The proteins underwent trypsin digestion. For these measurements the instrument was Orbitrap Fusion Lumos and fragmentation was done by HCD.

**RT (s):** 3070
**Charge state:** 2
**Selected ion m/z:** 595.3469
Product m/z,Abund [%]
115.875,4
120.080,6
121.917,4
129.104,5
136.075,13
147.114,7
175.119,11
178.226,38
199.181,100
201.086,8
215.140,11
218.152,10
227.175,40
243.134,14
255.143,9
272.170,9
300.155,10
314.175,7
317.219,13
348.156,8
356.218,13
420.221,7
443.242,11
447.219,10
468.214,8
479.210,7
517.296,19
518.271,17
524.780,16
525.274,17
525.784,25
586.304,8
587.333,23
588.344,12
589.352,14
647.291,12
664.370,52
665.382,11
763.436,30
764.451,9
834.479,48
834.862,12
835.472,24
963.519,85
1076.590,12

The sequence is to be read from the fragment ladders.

The neutral mass of the precursor (m/z 595.3469, 2+) is 1188.679 Da.

y ions, from the C-terminus, starting at water plus a proton (19.018):
y1 147.114: +128.096 = K
y2 218.152: +71.038 = A
y3 317.219: +99.067 = V
y5 517.296: +200.077 = a gap that may be A + E, or C + P (this step gives no order)
y6 664.370: +147.074 = F
y7 763.436: +99.066 = V
y8 834.479: +71.043 = A
y9 963.519: +129.040 = E
y10 1076.590: +113.071 = L/I
Delta mass, final y ion to intact peptide (MH+): 113.10 = L/I

From the N-terminus, the b series, with one proton (1.007) as its origin:
b2 227.175: +226.168 = a gap consistent with L/I + L/I
b3 356.218: +129.043 = E

Combined: LLEAVF[gap 200.077]VAK. These steps give only the mass of each gap. Read L as L or I.

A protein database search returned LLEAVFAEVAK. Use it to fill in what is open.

AE accounts for the 200.077 gap (calc. 200.080).
Calculated mass 1188.675 Da; observed 1188.679 Da.

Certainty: firm
Marked peaks:
  147.114 y1
  218.152 y2
  317.219 y3
  517.296 y5
  664.370 y6
  763.436 y7
  834.479 y8
  963.519 y9
  1076.590 y10
  227.175 b2
  356.218 b3
  129.104 y1-18
  199.181 a2
  201.086 internal EA
  215.140 internal LE-28
  243.134 internal LE
  300.155 internal EAV
  348.156 internal FAE
  120.080 imm(F)